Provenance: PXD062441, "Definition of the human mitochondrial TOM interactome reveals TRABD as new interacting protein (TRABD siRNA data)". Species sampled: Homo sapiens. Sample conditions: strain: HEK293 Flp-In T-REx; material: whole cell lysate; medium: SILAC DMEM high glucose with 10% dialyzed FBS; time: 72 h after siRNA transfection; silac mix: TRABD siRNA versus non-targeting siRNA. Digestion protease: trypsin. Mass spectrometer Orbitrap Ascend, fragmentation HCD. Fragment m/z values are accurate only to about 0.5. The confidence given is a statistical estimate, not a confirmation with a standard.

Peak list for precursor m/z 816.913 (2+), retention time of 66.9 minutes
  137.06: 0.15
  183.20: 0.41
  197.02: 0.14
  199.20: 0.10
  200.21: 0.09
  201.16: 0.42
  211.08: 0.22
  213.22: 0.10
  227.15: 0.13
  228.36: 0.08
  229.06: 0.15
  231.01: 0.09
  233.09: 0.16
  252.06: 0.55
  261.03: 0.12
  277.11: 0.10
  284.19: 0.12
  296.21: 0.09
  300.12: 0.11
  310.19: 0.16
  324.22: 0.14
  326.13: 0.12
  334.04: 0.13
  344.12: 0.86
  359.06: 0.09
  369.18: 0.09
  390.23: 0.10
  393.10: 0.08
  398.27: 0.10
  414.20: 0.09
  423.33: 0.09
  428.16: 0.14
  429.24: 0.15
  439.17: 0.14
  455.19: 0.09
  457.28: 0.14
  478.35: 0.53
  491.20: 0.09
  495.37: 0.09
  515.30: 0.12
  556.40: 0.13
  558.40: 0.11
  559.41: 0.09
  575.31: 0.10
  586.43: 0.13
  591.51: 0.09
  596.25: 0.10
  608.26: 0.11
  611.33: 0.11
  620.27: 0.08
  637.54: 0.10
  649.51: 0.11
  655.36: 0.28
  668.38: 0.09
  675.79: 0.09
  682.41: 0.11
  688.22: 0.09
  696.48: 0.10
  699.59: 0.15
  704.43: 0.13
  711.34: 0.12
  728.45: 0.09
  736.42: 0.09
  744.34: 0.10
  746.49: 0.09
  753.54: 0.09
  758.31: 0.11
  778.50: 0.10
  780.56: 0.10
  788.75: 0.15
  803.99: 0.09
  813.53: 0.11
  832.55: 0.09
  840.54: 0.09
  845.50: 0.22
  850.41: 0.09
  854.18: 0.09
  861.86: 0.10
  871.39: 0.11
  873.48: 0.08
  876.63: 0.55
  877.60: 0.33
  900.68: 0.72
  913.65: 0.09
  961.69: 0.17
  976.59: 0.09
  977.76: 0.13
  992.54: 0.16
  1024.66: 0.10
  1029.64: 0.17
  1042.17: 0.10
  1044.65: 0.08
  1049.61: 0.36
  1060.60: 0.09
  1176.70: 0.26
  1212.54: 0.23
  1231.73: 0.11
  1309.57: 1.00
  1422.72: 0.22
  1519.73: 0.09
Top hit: LPLPYGFSAMQGWR[Label:13C(6)15N(4)]
Reliability: confident
Modified residues: a heavy SILAC label on R14
Theoretical neutral mass: 1631.8158 Da
Neutral mass: 1631.811 Da
Explained peaks: 183.20 is a2; 211.08 is b2; 296.21 is a3; 324.22 is b3; 423.33 is y7 2+; 428.16 is y3; 556.40 is y4 or a5; 655.36 is y11 2+; 758.31 is y6; 845.50 is y7; 992.54 is y8; 1049.61 is y9; 1212.54 is y10; 1309.57 is y11; 1422.72 is y12; 1519.73 is y13